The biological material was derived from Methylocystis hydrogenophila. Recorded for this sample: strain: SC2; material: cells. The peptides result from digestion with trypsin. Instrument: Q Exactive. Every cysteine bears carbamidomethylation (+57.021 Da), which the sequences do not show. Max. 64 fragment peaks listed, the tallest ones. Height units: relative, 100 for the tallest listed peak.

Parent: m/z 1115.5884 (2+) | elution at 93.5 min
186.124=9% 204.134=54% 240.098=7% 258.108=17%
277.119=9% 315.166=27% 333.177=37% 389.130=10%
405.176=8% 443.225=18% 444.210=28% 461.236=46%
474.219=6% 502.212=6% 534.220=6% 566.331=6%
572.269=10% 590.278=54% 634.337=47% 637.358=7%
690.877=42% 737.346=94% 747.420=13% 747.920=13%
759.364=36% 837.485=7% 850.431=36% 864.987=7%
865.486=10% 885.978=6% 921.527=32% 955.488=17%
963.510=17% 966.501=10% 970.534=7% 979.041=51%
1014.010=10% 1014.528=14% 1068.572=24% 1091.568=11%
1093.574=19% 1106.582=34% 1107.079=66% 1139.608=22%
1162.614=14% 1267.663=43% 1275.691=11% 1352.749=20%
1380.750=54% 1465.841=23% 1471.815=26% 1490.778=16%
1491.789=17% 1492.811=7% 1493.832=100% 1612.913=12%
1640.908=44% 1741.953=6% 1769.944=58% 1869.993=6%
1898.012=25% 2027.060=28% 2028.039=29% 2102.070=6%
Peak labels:
186.124,y2-H2O
204.134,y2
240.098,int(EQ-H2O)
258.108,int(EQ)
277.119,int(FE)
315.166,y3-H2O
333.177,y3
389.130,b4
405.176,int(FEQ)
443.225,y4-H2O
444.210,y4-NH3
461.236,y4
474.219,a5
502.212,b5
534.220,int(FEQE)
572.269,y5-H2O
590.278,y5
634.337,b12²⁺
690.877,b13²⁺
737.346,y6
747.420,b14²⁺
747.920,b14²⁺ iso1
759.364,b7
850.431,y7
864.987,y15²⁺
865.486,y15²⁺ iso1
921.527,y16²⁺
955.488,b9
963.510,y8
970.534,y17-NH3²⁺
979.041,y17²⁺
1068.572,b10
1091.568,y9
1106.582,prec-H2O²⁺
1107.079,prec-NH3²⁺
1139.608,b11
1162.614,y10
1267.663,b12
1275.691,y11
1352.749,a13
1380.750,b13
1465.841,a14
1471.815,y13
1493.832,b14
1612.913,a15
1640.908,b15
1741.953,a16
1769.944,b16
1898.012,b17
2027.060,b18
Peptide: TGDDITRPVLAQIIFEQEGK
Probability correct: 99%
Mods: none; Molecular formula: C98H160N26O33; Theoretical neutral mass: 2229.1641 Da; Bond coverage: 14 of 19; Protein: Polyhydroxyalkanoate synthesis repressor PhaR (phaR, A0ABX6EFH4); Residues: 49-68; Precursor neutral mass: 2229.162 Da